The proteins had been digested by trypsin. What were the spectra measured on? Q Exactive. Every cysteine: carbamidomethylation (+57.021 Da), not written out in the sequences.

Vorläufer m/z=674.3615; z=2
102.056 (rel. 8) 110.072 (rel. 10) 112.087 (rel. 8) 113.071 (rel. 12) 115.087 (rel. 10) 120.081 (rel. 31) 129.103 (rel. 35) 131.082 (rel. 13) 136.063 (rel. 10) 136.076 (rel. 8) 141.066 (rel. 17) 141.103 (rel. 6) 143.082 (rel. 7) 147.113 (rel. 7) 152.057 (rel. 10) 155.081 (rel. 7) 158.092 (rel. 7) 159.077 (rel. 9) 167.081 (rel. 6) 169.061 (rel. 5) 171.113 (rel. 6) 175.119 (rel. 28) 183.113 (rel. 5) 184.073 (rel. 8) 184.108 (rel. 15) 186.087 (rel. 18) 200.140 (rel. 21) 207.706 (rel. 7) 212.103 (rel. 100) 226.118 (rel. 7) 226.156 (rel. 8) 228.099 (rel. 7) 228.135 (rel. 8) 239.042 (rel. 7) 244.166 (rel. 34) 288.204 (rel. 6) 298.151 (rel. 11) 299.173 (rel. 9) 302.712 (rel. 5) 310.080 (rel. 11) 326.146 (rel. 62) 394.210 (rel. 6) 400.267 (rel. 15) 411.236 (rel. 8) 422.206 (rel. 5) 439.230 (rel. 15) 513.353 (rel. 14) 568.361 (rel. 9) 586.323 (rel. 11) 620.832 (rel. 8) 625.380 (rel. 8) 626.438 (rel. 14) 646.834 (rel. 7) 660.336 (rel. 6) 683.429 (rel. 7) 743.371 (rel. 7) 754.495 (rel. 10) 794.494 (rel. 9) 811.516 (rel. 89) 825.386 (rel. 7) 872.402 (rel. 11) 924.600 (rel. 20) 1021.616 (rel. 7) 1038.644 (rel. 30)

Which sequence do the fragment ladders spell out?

Precursor m/z 674.3615 at 2+ works out to 1346.708 Da neutral mass.

Start at 19.018 (water plus a proton) and follow the y series from the C-terminus:
y1 147.113: +128.095 = K
y2 244.166: +97.053 = P
y3 400.267: +156.101 = R
y4 513.353: +113.086 = L/I
y5 626.438: +113.085 = L/I
y6 754.495: +128.057 = Q
y7 811.516: +57.021 = G
y8 924.600: +113.084 = L/I
y9 1038.644: +114.044 = N
From the last y ion to the intact peptide (MH+): 309.07 = a gap (residues unknown)

The b series goes from the N-terminus, and its starting value is a proton (1.007):
b? 239.042: +238.035 = a gap (residues unknown)
b? 310.080: +71.038 = A

The steps fix (238.035 Da)ANLGQLLRPK, where a mass stands for residues that they leave open. Read L as L or I.

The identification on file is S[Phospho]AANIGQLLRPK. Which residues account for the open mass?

238.035 Da is S[Phospho]A, whose residues add up to 238.035.
Total: 1346.707 Da calculated, 1346.708 Da from the precursor.

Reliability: firm
Ion assignments:
mz,ion
112.087,R-NH3 immonium
115.087,internal-AA-CO
129.103,y1-H2O
141.066,b2-H3PO4
143.082,internal-AA
147.113,y1
158.092,internal-AN-CO
171.113,internal-IG
186.087,internal-AN
200.140,internal-NI-CO
212.103,b3-H3PO4
226.156,y2-H2O
228.135,internal-NI
239.042,b2
244.166,y2
299.173,internal-ANI
310.080,b3
326.146,b4-H3PO4
400.267,y3
439.230,b5-H3PO4
513.353,y4
626.438,y5
754.495,y6
794.494,y7-NH3
811.516,y7
924.600,y8
1021.616,y9-NH3
1038.644,y9